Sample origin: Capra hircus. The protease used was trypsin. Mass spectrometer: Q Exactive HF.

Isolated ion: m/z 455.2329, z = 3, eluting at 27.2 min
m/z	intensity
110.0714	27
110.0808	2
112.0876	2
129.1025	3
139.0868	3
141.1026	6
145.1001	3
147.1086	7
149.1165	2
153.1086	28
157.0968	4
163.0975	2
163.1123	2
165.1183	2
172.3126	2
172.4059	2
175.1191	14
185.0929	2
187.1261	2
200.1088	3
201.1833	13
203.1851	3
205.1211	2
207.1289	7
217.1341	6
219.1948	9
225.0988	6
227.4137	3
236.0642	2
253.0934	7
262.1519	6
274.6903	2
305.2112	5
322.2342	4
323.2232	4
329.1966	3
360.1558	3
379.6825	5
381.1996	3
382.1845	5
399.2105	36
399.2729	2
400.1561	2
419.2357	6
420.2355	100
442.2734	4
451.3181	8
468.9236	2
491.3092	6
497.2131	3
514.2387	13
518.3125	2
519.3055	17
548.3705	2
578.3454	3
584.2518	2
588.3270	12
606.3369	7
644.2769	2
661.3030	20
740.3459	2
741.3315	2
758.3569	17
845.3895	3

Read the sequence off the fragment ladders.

Since the precursor at m/z 455.2329 has charge 3+, its neutral mass is 1362.677 Da.

y ladder from the C-terminus, baseline water + proton = 19.018:
y1 175.1191: +156.1013 = R
y2 262.1519: +87.0328 = S
y3 399.2105: +137.0586 = H
y4 514.2387: +115.0282 = D
y5 661.3030: +147.0643 = F
y6 758.3569: +97.0539 = P
y7 845.3895: +87.0326 = S
Delta (MH+ - last y): 518.29 = possibly D + V, after taking off the terminal +304.21 (order not shown)

b ions: N-terminus first, starting mass one proton (1.007):
b1 420.2355: +419.2282 = D with the terminal +304.21
b2 519.3055: +99.0700 = V
b3 606.3369: +87.0314 = S

Peptide match (itraq8)-DVSPFDHSR; calc. mass 1362.683 Da.

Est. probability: 0.99
Ion assignments: b1 420.24; y3 399.21; imm. H 110.07; y5 661.30; y6 758.36; b2 519.31; y1 175.12; y4 514.24; b3-H2O 588.33; b3 606.34; int DH 253.09; int HS 225.10; y2 262.15; a2 491.31; y3-NH3 382.18; y6 2+ 379.68; tag ion 305.21; int SP-CO 157.10; y3-H2O 381.20; y4-NH3 497.21; a3 578.35; y7 845.39; int PFD 360.16; y3 2+ 200.11; y6-NH3 741.33; y6-H2O 740.35; imm. R-NH3 112.09; int SP 185.09; y5-NH3 644.28